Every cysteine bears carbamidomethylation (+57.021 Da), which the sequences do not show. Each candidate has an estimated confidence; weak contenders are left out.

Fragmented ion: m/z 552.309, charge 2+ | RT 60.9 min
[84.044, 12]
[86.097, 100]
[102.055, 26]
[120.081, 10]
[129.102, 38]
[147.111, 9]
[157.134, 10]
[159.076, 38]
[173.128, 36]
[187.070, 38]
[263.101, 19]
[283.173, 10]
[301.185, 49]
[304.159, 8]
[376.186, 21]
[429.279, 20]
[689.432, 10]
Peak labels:
147.11,y1
301.19,y3
429.28,y4
689.43,y6
187.07,b2
129.10,y1-H2O
283.17,y3-H2O
159.08,a2
263.10,int DF
376.19,int LDF
86.10,immonium L/I
120.08,immonium F
Top hit: DALDFIKPGK (secure)
PTMs: none | Formula: C51H82N12O15 | Explained intensity: 80% | Backbone bonds with an ion: 5 of 9 | Protein's organism: Streptococcus pneumoniae

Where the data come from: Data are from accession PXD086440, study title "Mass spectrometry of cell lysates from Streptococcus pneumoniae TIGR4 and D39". Organisms in this study: Streptococcus pneumoniae TIGR4 and Streptococcus pneumoniae D39. Cell lysates of Streptococcus pneumoniae strains TIGR4, a TIGR4 prp deletion mutant and D39 were fractionated by size-exclusion chromatography to identify an unknown protease. Protein bands from SDS-PAGE of the collected fractions were excised and identified by LC-MS/MS. The sample: strain: D39; genotype: wild type; material: cell lysate; extract: size-exclusion fractions 4-5, >10 kDa, SDS-PAGE band. Protease used: trypsin. MS instrument: Q Exactive HF.